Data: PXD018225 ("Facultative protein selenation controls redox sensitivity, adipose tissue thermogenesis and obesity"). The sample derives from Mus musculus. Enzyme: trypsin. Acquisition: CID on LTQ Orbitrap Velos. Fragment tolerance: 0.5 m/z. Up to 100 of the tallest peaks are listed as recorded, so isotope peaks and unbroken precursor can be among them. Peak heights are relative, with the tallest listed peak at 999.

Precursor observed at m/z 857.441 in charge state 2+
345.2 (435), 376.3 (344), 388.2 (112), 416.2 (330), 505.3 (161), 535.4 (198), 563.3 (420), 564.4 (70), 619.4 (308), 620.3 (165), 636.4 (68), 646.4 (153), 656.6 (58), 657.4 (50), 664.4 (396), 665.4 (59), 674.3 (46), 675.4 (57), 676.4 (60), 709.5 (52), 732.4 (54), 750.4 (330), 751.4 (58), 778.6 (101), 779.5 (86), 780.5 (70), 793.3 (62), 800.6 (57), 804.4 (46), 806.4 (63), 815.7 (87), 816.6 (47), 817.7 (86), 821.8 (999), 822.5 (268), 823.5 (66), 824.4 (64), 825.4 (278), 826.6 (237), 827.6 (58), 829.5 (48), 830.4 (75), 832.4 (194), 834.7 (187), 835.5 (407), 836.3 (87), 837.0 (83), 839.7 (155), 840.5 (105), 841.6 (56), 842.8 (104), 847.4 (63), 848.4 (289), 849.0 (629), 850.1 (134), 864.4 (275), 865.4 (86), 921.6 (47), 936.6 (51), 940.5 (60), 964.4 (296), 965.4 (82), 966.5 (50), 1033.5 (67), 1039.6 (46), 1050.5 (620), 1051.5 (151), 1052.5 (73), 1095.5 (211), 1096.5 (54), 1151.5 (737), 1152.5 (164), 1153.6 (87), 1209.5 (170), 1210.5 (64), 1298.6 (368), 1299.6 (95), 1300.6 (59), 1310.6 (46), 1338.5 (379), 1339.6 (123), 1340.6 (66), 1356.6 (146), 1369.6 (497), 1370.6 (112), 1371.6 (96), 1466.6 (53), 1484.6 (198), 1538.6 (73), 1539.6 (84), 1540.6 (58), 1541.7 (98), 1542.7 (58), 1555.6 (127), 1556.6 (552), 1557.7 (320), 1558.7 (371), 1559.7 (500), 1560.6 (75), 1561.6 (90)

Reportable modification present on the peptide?
Yes, a TMT 6/10/11-plex tag on the N-terminus and a TMT 6/10/11-plex tag on K10.

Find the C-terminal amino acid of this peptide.
The residue is lysine (K).

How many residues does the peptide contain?
It has 10 residues.

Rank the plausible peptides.
(tmt)-DAFTWNMNEK(tmt) [confident, 99%]

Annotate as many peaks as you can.
y1 +K(tmt) 376.3
y2 +E 505.3
y3 +N 619.4
y4 +M 750.4
y5 +N 864.4
y6 +W 1050.5
y7 +T 1151.5
y8 +F 1298.6
y9 +A 1369.6
b1 +(tmt)-D 345.2
b2 +A 416.2
b3 +F 563.3
b4 +T 664.4
b6 +WN 964.4
b7 +M 1095.5
b8 +N 1209.5
b9 +E 1338.5
y4-18 732.4
y5-17 847.4
y6-17 1033.5
b4-18 646.4
b5-18 832.4
a2 388.2
a3 535.4
a4 636.4
a9 1310.6
precursor-18(2+) 848.4
b3 13C 564.4
y3 13C 620.3
b4 13C 665.4
y4 13C 751.4
y5 13C 865.4
b6 13C 965.4
y6 13C 1051.5
b7 13C 1096.5
y7 13C 1152.5
b8 13C 1210.5
y8 13C 1299.6
b9 13C 1339.6
y9 13C 1370.6

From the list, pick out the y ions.
y1, y2, y3, y4, y5, y6, y7, y8 and y9.